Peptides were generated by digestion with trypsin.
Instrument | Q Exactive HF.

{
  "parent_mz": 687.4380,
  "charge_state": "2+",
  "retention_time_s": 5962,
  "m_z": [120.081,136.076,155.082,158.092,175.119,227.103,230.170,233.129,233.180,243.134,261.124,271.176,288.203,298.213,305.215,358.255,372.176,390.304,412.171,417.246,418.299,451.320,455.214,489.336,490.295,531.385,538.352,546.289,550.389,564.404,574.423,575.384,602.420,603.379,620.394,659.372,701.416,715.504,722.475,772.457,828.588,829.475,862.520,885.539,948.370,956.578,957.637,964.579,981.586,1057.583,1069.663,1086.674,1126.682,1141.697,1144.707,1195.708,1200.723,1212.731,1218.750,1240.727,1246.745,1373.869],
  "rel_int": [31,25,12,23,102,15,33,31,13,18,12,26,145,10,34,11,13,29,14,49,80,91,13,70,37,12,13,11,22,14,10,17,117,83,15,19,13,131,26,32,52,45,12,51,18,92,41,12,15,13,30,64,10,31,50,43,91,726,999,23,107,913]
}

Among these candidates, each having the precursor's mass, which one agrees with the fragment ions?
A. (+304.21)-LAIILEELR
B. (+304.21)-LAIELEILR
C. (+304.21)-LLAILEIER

Answer: A

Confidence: 99%
Assigned peaks:
| m/z | ion |
|---|---|
| 158.092 | y1-NH3 |
| 175.119 | y1 |
| 271.176 | y2-NH3 |
| 288.203 | y2 |
| 298.213 | internal AII |
| 305.215 | intact tag |
| 372.176 | internal LEE |
| 390.304 | a1 |
| 417.246 | y3 |
| 418.299 | b1 |
| 489.336 | b2 |
| 546.289 | y4 |
| 574.423 | a3 |
| 602.420 | b3 |
| 659.372 | y5 |
| 715.504 | b4 |
| 772.457 | y6 |
| 828.588 | b5 |
| 885.539 | y7 |
| 956.578 | y8 |
| 957.637 | b6 |
| 1086.674 | b7 |
| 1373.869 | parent |